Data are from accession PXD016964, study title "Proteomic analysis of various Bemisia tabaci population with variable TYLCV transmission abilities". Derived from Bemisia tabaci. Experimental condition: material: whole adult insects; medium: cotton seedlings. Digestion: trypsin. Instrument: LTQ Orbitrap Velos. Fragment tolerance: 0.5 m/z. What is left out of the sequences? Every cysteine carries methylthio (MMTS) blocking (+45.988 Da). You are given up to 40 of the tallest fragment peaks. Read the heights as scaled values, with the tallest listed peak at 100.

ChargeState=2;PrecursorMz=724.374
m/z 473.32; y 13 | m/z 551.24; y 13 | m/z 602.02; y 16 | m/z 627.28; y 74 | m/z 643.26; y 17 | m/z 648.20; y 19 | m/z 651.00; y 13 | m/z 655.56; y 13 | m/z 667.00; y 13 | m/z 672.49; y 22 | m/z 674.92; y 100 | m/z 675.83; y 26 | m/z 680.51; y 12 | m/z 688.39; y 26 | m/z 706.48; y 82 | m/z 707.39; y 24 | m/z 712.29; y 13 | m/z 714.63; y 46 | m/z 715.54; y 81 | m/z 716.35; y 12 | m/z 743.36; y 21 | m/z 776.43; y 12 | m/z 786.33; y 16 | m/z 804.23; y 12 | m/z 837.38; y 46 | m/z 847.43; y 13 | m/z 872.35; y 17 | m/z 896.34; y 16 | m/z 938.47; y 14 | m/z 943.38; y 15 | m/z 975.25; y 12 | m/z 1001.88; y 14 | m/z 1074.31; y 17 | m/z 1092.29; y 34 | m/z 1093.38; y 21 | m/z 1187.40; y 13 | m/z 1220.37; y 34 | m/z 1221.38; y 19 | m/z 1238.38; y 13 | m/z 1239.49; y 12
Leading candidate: VKQCAEAAQVLNK (high)
PTMs: only the fixed ones
Chemical formula: C60H106N18O19S2
From protein: Galactokinase (BEMITA_LOCUS3574, A0A9P0A4B1)
Species: Bemisia tabaci
Fragment matches:
m/z 473.32; y 13; ann y4 | m/z 551.24; y 13; ann n/a | m/z 602.02; y 16; ann n/a | m/z 627.28; y 74; ann n/a | m/z 643.26; y 17; ann n/a | m/z 648.20; y 19; ann n/a | m/z 651.00; y 13; ann n/a | m/z 655.56; y 13; ann n/a | m/z 667.00; y 13; ann n/a | m/z 672.49; y 22; ann y6 | m/z 674.92; y 100; ann y12++ | m/z 675.83; y 26; ann n/a | m/z 680.51; y 12; ann n/a | m/z 688.39; y 26; ann n/a | m/z 706.48; y 82; ann n/a | m/z 707.39; y 24; ann n/a | m/z 712.29; y 13; ann n/a | m/z 714.63; y 46; ann n/a | m/z 715.54; y 81; ann prec-H2O++ | m/z 716.35; y 12; ann n/a | m/z 743.36; y 21; ann y7 | m/z 776.43; y 12; ann n/a | m/z 786.33; y 16; ann n/a | m/z 804.23; y 12; ann n/a | m/z 837.38; y 46; ann n/a | m/z 847.43; y 13; ann b8 | m/z 872.35; y 17; ann y8 | m/z 896.34; y 16; ann n/a | m/z 938.47; y 14; ann n/a | m/z 943.38; y 15; ann y9 | m/z 975.25; y 12; ann b9 | m/z 1001.88; y 14; ann n/a | m/z 1074.31; y 17; ann b10 | m/z 1092.29; y 34; ann y10 | m/z 1093.38; y 21; ann y10 13C | m/z 1187.40; y 13; ann b11 | m/z 1220.37; y 34; ann y11 | m/z 1221.38; y 19; ann y11 13C | m/z 1238.38; y 13; ann n/a | m/z 1239.49; y 12; ann n/a